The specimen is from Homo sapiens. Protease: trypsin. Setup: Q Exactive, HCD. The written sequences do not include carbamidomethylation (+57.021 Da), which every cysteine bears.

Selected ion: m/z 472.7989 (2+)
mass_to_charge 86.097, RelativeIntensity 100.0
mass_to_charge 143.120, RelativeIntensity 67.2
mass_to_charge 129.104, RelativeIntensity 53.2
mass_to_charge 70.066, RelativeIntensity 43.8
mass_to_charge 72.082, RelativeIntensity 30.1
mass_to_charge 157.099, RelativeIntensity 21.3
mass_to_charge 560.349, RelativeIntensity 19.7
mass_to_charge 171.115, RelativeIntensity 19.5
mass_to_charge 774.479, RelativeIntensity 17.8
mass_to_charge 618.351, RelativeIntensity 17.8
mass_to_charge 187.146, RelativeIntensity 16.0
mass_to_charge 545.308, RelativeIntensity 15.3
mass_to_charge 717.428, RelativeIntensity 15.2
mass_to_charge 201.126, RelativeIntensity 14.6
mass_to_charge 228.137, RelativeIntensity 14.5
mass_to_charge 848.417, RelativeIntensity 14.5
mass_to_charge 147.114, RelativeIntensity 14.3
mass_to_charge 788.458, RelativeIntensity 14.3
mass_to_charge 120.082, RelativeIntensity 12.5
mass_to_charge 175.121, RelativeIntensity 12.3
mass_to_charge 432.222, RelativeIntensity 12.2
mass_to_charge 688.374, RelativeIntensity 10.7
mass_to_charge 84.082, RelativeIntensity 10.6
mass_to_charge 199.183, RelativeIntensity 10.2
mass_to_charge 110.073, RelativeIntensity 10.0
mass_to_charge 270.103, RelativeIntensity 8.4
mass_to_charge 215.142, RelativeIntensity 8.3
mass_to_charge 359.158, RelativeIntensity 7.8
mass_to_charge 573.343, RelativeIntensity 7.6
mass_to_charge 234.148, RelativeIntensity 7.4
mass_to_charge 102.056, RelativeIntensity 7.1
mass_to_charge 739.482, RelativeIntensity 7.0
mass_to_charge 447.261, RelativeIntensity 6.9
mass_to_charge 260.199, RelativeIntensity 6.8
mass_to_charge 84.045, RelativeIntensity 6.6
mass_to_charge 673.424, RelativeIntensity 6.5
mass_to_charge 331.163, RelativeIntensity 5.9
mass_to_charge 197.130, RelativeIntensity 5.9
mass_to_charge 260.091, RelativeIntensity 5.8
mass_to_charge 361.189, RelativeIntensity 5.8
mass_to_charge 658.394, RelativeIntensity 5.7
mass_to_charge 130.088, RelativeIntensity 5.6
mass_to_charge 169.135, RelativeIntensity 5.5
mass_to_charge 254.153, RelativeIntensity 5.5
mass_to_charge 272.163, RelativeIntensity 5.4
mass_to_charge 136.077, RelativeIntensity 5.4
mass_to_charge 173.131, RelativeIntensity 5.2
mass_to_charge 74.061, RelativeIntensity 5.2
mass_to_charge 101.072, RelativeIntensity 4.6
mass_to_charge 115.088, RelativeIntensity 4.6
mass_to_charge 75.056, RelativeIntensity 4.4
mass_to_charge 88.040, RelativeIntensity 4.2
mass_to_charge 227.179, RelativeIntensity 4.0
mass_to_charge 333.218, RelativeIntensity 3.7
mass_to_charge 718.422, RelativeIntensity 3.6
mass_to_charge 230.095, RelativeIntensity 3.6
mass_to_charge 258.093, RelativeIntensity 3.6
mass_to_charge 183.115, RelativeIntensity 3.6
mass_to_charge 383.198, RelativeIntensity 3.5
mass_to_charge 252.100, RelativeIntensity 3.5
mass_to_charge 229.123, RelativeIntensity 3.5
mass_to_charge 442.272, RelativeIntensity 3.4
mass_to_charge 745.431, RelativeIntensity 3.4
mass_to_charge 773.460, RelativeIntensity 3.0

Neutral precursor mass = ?
943.583 Da, i.e. (m/z − 1.00728) × 2.

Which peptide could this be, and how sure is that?
GITLLNVSK [near certain]

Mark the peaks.
V immonium	72.082
T immonium	74.061
K-17 immonium	84.082
L/I immonium	86.097
y1-18	129.104
y1-17	130.088
a2	143.120
y1	147.114
b2	171.115
y2	234.148
b3-18	254.153
b3	272.163
y3	333.218
internal-TLLN	442.272
y4	447.261
y5	560.349
y6	673.424
y7	774.479